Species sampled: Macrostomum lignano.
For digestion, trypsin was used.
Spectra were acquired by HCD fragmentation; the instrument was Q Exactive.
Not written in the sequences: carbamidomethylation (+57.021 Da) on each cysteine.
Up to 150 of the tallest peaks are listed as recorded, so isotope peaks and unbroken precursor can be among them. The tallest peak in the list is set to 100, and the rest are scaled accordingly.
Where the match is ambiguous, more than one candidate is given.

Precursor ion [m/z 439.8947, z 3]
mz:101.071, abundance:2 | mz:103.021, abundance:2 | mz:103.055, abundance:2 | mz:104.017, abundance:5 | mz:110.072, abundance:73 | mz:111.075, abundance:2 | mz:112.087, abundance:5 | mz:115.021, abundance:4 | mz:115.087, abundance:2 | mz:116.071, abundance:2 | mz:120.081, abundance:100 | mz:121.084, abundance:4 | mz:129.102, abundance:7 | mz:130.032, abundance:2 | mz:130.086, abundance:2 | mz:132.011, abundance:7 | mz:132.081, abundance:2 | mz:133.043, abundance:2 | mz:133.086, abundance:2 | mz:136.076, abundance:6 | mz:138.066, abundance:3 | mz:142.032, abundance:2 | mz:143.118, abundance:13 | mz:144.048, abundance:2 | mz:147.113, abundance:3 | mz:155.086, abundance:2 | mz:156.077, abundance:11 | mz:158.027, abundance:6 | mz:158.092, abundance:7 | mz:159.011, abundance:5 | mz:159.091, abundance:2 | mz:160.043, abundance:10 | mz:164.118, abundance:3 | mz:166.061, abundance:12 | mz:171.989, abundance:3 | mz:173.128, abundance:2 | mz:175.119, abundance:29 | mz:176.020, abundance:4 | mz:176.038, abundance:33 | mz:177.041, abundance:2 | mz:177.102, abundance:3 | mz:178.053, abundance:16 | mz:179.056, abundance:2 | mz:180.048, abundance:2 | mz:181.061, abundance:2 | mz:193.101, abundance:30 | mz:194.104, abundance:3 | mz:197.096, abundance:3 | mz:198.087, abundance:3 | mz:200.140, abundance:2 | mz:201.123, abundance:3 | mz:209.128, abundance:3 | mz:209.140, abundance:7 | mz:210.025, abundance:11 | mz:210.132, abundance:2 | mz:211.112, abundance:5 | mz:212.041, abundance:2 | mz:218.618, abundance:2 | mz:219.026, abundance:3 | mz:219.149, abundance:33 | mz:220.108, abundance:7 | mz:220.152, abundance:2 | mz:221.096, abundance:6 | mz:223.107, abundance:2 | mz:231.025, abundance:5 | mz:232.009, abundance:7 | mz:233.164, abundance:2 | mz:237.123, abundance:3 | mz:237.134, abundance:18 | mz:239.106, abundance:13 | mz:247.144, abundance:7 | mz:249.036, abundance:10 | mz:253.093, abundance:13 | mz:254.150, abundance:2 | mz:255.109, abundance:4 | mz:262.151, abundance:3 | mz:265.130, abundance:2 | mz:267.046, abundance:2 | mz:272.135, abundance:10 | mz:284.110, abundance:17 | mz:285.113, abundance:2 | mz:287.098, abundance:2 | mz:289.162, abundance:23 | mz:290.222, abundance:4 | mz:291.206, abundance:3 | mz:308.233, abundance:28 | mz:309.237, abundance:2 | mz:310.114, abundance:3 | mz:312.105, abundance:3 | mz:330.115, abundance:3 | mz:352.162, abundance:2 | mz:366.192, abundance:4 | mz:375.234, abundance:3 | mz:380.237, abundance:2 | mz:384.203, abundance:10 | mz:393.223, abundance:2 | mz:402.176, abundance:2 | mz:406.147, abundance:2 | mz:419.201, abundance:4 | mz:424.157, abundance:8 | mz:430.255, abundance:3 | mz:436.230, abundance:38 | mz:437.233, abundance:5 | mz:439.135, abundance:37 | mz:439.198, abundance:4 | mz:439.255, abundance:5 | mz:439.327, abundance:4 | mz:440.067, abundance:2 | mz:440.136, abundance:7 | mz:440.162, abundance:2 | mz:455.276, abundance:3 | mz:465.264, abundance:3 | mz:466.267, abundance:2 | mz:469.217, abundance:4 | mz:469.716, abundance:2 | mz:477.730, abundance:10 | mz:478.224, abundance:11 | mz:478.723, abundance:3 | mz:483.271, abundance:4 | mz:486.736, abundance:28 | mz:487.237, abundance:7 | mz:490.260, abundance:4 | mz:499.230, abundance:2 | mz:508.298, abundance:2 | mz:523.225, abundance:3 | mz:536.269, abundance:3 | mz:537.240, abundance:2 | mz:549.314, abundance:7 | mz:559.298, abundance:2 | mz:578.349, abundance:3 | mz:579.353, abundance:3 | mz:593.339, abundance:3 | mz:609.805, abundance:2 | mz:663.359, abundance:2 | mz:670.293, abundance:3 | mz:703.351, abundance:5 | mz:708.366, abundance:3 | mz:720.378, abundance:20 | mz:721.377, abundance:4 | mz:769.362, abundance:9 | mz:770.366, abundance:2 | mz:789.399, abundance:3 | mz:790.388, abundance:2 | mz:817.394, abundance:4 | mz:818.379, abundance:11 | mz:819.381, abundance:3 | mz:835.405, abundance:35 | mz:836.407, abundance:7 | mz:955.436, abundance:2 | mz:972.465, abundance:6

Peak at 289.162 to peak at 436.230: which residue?
Gap: 147.068 | Match: phenylalanine (F) | Residue mass: 147.068

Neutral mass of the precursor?
Computed: 1316.662 Da. Method: (m/z − 1.00728) × 3.

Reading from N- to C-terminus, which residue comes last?
It is arginine (R).

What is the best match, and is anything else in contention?
VFVHN[Deamidated]GNLFNR
Probability correct: 99%
Alternative assignments: -

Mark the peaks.
110.072 imm H
111.075 imm H iso1
112.087 imm R-NH3
120.081 imm F
121.084 imm F iso1
158.092 y1-NH3
175.119 y1
209.140 internal-VH-CO
218.618 y3 2+
219.149 a2
220.152 a2 iso1
237.134 internal-VH
247.144 b2
253.093 internal-HN[Deamidated]
272.135 y2-NH3
287.098 internal-N[Deamidated]GN
289.162 y2
310.114 internal-HN[Deamidated]G
352.162 internal-VHN[Deamidated]
384.203 internal-FVH
419.201 y3-NH3
424.157 internal-HN[Deamidated]GN
436.230 y3
437.233 y3 iso1
455.276 a4
465.264 b4-H2O
478.224 y8-NH3 2+
478.723 y8-NH3 2+ iso1
483.271 b4
486.736 y8 2+
487.237 y8 2+ iso1
499.230 internal-FVHN[Deamidated]
536.269 y9 2+
549.314 y4
609.805 y10 2+
663.359 y5
703.351 y6-NH3
720.378 y6
721.377 y6 iso1
769.362 b7
770.366 b7 iso1
818.379 y7-NH3
819.381 y7-NH3 iso1
835.405 y7
836.407 y7 iso1
955.436 y8-NH3
972.465 y8

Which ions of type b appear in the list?
b2, b4 and b7.